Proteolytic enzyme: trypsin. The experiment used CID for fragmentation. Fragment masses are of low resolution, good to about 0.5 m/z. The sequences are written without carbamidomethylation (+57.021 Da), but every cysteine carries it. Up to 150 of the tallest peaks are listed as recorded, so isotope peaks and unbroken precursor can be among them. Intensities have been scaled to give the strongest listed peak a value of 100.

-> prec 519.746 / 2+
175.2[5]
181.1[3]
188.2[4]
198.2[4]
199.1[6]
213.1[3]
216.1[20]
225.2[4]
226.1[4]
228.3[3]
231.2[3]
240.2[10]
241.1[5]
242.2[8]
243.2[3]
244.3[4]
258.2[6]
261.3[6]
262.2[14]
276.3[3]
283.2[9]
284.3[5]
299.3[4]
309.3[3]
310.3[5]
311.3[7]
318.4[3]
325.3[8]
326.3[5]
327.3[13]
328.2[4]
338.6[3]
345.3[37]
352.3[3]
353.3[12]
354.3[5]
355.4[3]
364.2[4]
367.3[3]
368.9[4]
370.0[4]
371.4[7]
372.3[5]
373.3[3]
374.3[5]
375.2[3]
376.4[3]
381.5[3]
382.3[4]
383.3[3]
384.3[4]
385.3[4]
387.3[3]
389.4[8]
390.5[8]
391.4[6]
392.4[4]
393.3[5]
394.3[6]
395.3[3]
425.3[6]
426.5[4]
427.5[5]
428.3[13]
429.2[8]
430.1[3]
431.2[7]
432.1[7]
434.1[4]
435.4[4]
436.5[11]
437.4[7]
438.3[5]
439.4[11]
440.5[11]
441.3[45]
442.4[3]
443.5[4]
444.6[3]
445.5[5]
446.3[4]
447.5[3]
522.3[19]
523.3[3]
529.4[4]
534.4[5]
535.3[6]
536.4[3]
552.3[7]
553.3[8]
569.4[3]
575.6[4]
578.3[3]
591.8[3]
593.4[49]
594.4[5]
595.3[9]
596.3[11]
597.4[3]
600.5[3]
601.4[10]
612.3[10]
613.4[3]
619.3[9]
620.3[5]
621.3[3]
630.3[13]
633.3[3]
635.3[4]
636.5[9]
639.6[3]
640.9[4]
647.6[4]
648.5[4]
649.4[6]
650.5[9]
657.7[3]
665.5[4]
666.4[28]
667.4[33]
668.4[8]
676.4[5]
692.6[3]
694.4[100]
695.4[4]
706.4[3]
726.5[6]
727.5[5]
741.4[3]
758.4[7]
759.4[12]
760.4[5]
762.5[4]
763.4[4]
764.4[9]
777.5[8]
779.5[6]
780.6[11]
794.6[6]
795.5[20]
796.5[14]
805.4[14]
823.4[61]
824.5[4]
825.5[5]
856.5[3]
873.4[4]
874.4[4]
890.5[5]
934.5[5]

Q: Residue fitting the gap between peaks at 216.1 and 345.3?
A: The peaks are 129.2 apart, matching glutamate (E) with residue mass 129.0.

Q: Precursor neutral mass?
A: With 1.00728 as the proton mass, (m/z − 1.00728) × 2 = 1037.477 Da.

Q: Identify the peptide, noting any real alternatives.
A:
1) NTETAIM[+15.9949]SR - 99%

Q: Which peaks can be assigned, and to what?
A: 175.2 y1 | 188.2 a2 | 216.1 b2 | 262.2 y2 | 327.3 b3-H2O | 345.3 b3 | 428.3 b4-H2O | 522.3 y4 | 523.3 y4 iso1 | 593.4 y5 | 594.4 y5 iso1 | 612.3 b6-H2O | 630.3 b6 | 694.4 y6 | 695.4 y6 iso1 | 759.4 b7-H2O | 805.4 y7-H2O | 823.4 y7 | 824.5 y7 iso1

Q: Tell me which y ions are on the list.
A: y1, y2, y4, y5, y6 and y7.

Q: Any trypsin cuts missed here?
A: No.

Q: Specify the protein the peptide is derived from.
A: Flagellar motor switch protein FliG (B9G79_02455, A0A1Z3N547, Bdellovibrio bacteriovorus), residues 220 to 228; number of other genes with the same peptide: 2.

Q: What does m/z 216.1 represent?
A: m/z 216.1 is assigned as b2, that is, the first 2 residues (NT), charge 1+.